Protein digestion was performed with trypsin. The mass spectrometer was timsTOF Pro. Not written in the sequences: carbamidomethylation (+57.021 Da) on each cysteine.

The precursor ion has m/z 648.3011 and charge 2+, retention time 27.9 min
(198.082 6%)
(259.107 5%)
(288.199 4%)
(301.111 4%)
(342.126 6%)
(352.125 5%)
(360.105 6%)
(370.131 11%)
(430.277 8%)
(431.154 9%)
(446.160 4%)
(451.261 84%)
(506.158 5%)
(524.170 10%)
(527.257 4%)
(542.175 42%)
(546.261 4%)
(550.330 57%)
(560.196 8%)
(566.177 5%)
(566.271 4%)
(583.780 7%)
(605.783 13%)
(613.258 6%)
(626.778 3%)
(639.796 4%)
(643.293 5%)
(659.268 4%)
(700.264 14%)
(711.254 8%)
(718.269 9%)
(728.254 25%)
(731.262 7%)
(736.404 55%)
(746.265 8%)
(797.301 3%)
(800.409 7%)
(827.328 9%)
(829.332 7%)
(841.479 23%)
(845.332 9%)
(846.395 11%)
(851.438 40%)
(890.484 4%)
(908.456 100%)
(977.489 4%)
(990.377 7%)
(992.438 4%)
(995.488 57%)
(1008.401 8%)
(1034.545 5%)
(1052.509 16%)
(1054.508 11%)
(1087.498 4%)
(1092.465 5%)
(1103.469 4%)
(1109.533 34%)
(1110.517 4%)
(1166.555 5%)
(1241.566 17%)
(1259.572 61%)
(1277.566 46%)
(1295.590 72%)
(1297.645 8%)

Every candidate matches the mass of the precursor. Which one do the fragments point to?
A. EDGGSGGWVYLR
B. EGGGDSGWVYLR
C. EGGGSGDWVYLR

Best fit: C
How many b and y ions does each candidate match? 11 for A, 14 for B and 16 for C.

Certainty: confident, 99%
Ion assignments:
- y2, 288.199
- b4, 301.111
- b5-H2O, 370.131
- y3, 451.261
- b7-H2O, 542.175
- y10-H2O++, 546.261
- y4, 550.330
- b7, 560.196
- y11++, 583.780
- precursor-NH3++, 639.796
- a8, 718.269
- b8-H2O, 728.254
- y5, 736.404
- b8, 746.265
- b9-H2O, 827.328
- b9, 845.332
- y6, 851.438
- y7, 908.456
- y8-H2O, 977.489
- b10-H2O, 990.377
- y8, 995.488
- b10, 1008.401
- y9, 1052.509
- b11-H2O, 1103.469
- y10, 1109.533
- y11, 1166.555
- precursor, 1295.590